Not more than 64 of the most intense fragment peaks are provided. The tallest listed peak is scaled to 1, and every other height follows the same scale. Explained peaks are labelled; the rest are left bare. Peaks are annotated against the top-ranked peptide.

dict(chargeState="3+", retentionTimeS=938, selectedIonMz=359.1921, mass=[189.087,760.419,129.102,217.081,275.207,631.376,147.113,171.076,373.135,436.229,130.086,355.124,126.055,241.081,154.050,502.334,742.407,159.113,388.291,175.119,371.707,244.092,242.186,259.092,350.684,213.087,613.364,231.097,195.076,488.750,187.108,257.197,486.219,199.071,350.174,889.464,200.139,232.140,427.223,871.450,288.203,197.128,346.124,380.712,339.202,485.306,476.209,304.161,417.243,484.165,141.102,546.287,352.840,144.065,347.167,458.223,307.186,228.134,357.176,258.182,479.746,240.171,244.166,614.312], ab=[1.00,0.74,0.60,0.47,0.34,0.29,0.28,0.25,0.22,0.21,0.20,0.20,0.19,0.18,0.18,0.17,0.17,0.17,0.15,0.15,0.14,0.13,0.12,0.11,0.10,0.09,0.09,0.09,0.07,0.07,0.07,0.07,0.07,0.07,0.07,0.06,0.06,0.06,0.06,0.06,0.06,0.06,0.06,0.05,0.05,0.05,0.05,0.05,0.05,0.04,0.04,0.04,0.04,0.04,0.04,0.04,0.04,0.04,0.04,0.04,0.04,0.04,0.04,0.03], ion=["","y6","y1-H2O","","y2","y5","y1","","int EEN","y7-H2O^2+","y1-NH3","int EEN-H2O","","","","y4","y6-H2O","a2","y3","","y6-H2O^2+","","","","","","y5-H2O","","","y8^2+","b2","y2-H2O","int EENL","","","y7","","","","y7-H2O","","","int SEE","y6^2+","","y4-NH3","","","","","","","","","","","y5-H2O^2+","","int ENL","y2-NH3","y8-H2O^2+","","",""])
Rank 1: VSEEENLKK
Confidence: very strong, 99%
Next best: -
Calculated monoisotopic mass: 1074.5557 Da | Precursor mass error: -1.1 ppm | Intensity explained: 53% | Protein: RRP15-like protein (RRP15, Q9Y3B9) | Taxon: Homo sapiens | Order taken from the database: none

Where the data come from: The sample was taken from Homo sapiens. Proteins were subjected to digestion with trypsin. Fragmentation technique: HCD.